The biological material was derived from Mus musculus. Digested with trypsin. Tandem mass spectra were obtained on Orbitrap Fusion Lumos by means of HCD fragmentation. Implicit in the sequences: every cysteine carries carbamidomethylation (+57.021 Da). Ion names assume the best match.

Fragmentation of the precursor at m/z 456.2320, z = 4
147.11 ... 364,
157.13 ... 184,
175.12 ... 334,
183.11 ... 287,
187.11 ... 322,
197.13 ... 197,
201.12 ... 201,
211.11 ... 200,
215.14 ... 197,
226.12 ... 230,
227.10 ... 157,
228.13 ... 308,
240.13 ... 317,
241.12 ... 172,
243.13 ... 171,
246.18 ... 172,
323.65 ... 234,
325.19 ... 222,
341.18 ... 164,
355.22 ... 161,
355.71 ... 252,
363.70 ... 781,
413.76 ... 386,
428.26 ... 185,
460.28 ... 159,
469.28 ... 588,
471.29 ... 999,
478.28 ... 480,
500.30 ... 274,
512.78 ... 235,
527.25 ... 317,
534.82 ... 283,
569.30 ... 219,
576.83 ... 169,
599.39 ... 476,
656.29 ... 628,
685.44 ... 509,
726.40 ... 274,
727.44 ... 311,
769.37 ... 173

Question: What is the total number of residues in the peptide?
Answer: 15 residues in total.

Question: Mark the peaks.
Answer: 147.11 (y(1)) | 183.11 (b(2)-NH3) | 215.14 (EL-CO internal) | 226.12 (PQ internal) | 228.13 (VQ internal) | 243.13 (EL internal) | 246.18 (y(2)) | 325.19 (PQV internal) | 355.71 (y(6)-NH3++) | 413.76 (y(7)++) | 469.28 (y(8)-H2O++) | 471.29 (y(4)) | 478.28 (y(8)++) | 527.25 (b(5)-H3PO4) | 534.82 (y(9)++) | 599.39 (y(5)) | 656.29 (b(6)-H3PO4) | 727.44 (y(6)) | 769.37 (b(7)-H3PO4)

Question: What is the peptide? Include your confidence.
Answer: KAES[+79.9663]EELEVQKPQVK
Confidence in the match: 0.99

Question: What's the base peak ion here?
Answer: m/z 471.29 is labelled y(4), which refers to the last 4 residues (PQVK), charge 1+.

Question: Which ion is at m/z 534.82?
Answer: At m/z 534.82: y(9)++, corresponding to the last 9 residues (LEVQKPQVK), charge 2+.